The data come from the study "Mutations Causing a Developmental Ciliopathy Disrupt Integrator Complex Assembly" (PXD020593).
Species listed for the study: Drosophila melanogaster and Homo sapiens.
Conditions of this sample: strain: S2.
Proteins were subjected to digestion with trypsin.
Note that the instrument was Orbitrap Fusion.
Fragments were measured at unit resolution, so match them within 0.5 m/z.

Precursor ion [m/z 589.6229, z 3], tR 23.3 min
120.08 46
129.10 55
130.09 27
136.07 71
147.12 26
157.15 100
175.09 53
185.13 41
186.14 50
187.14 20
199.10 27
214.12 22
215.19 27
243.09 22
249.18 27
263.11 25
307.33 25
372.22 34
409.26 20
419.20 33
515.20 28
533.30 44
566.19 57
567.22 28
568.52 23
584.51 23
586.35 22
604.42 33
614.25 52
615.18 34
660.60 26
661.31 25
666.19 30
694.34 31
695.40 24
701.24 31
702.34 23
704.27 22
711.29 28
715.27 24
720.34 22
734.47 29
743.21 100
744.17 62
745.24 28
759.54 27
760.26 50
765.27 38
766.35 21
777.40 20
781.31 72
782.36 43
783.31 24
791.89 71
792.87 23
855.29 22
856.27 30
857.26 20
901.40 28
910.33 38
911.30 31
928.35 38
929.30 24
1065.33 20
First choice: ALDM(ox)LAAHYVQEAYR (very high, 99%)
Mods: oxidation on M4 | Chemical formula: C78H119N21O24S | Monoisotopic mass: 1765.8458 Da | Mass error: +0.6 ppm | Intensity explained: 33% | Cleavages seen: 12 of 14 | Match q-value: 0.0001 | From protein: Ctr9, isoform A (Ctr9, Q7K0X3) | Residues: 85-99 | Protein's organism: Drosophila melanogaster | Residues whose order the peaks leave open: Q11-E12
Interpreted peaks:
m/z 175.09: y(1) +R
m/z 409.26: y(3) +AY
m/z 666.19: y(5) +QE
m/z 765.27: y(6) +V
m/z 928.35: y(7) +Y
m/z 1065.33: y(8) +H
m/z 533.30: y(8)^2+
m/z 604.42: y(10)^2+ +AA
m/z 660.60: y(11)^2+ +L
m/z 734.47: y(12)^2+ +M(ox)
m/z 791.89: y(13)^2+ +D
m/z 566.19: y(14)^3+ +L
m/z 185.13: b(2) +AL
m/z 715.27: b(13)^2+
m/z 157.15: a(2) or y(1)-H2O
m/z 136.07: immonium Y
m/z 766.35: y(6) isotope
m/z 929.30: y(7) isotope